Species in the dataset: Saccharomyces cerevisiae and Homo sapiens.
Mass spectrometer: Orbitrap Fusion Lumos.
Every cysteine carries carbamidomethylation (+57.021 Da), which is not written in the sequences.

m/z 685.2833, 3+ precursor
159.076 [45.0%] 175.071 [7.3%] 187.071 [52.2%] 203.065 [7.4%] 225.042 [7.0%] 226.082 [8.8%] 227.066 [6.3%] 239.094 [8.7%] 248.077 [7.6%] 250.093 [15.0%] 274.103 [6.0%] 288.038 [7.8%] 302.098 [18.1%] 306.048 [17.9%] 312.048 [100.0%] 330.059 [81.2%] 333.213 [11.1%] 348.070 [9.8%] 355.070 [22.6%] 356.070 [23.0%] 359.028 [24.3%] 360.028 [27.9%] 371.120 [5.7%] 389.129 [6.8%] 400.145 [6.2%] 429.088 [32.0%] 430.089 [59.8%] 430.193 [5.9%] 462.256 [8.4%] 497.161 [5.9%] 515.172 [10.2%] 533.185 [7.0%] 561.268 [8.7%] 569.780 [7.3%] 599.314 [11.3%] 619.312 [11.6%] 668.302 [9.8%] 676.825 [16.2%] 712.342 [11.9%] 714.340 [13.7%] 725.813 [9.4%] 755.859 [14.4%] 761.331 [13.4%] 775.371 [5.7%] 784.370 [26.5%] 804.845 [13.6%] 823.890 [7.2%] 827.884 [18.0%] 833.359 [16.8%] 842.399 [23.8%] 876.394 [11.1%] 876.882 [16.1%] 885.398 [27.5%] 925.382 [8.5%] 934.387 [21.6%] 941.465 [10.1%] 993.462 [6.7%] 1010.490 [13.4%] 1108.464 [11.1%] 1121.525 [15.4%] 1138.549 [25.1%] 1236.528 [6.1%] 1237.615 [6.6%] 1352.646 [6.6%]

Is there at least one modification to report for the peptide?
Yes. On the peptide: phosphorylation on S11.

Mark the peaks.
159.076 = a2, 175.071 = internal DS-CO, 187.071 = b2, 203.065 = internal DS, 274.103 = a3, 302.098 = b3, 333.213 = y3, 371.120 = b4-H2O, 389.129 = b4, 462.256 = y4, 515.172 = b6-H2O, 533.185 = b6, 569.780 = y10-H3PO4^2+, 599.314 = y5, 619.312 = y11-H3PO4^2+, 668.302 = y11^2+, 676.825 = y12-H3PO4^2+, 712.342 = y13-H3PO4^2+, 714.340 = y6, 725.813 = y12^2+, 755.859 = y14-H3PO4^2+, 761.331 = y13^2+, 784.370 = y15-H3PO4^2+, 804.845 = y14^2+, 827.884 = y16-H3PO4^2+, 833.359 = y15^2+, 842.399 = y7, 876.882 = y16^2+, 885.398 = y17-H3PO4^2+, 925.382 = y17-H2O^2+, 934.387 = y17^2+, 941.465 = y8, 1010.490 = y9-H3PO4, 1108.464 = y9, 1138.549 = y10-H3PO4, 1236.528 = y10, 1237.615 = y11-H3PO4, 1352.646 = y12-H3PO4

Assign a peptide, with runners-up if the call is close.
1. GEDSGSADVQS[Phospho]VQDHESVK, 99%